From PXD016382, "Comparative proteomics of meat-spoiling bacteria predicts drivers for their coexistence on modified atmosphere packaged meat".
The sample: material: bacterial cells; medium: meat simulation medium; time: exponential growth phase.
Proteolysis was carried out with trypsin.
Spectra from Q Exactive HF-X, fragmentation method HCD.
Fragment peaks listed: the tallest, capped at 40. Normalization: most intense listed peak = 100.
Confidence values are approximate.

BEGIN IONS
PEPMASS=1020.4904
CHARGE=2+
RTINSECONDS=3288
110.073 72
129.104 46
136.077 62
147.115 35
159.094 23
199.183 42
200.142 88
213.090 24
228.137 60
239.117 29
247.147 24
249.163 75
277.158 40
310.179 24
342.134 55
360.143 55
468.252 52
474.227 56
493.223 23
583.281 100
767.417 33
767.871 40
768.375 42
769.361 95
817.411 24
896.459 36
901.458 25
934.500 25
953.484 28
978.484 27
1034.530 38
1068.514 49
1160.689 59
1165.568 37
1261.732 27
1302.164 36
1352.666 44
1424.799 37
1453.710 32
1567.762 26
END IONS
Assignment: ETELNTGNIDAIWN[Deamidated]GYTK (0.98)
Molecular formula: C89H134N22O33
Calculated monoisotopic mass: 2038.9484 Da
Intensity explained: 42%
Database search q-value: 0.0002
Annotation: 583.281 = y5 | 769.361 = y6 | 136.077 = imm. Y | 342.134 = b3-H2O | 360.143 = b3 | 468.252 = y4 | 1068.514 = y9 | 129.104 = y1-H2O | 1352.666 = y12 | 147.115 = y1 | 1453.710 = y13 | 953.484 = y8 | 1567.762 = y14 | 213.090 = b2-H2O | 159.094 = imm. W